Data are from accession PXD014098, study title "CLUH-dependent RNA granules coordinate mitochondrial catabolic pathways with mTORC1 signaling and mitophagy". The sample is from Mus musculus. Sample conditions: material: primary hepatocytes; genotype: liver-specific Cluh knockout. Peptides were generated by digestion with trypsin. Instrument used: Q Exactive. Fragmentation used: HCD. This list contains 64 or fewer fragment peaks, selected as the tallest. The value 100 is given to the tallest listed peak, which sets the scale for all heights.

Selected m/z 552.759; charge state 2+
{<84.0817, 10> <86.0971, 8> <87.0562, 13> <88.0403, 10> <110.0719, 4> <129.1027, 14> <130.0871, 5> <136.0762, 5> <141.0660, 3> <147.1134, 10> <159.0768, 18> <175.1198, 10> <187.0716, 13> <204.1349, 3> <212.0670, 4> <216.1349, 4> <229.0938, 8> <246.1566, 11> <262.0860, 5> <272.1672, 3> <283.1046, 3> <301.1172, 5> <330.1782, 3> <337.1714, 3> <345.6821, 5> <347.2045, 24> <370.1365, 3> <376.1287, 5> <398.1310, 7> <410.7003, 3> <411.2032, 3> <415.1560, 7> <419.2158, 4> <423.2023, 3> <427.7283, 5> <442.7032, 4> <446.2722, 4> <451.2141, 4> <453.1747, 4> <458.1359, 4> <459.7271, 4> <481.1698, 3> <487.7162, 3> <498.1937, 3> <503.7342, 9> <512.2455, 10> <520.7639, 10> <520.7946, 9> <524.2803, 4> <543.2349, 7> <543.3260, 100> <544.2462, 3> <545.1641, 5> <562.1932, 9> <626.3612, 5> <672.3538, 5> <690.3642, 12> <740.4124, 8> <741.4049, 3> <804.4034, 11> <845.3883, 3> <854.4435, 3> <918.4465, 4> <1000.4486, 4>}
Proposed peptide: DANNM(ox)PVTAR [almost certain]
Modified residues: oxidation on M5; Elemental formula: C43H73N15O17S; Calculated monoisotopic mass: 1103.5030 Da; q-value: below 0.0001; Observed mass: 1103.503 Da; Residues the ladder does not order: D1-A2
Interpreted peaks:
87.06	Imm-N
88.04	a1
159.08	a2
175.12	y1
187.07	b2
229.09	internal-NN
246.16	y2
262.09	internal-NM(ox)
272.17	y5++
283.10	b3-H2O
301.12	b3
330.18	y3-NH3
337.17	y6-NH3++
345.68	y6++
347.20	y3
376.13	internal-NNM(ox)
398.13	b4-NH3
415.16	b4
427.73	y8-CH4SO++
446.27	y4
451.21	y8-NH3++
459.73	y8++
498.19	b5-CH4SO
520.76	precursor-CH4SO++
543.33	y5
544.25	precursor-NH3++
545.16	b5-NH3
562.19	b5
626.36	y6-CH4SO
672.35	y6-H2O
690.36	y6
804.40	y7
854.44	y8-CH4SO
918.45	y8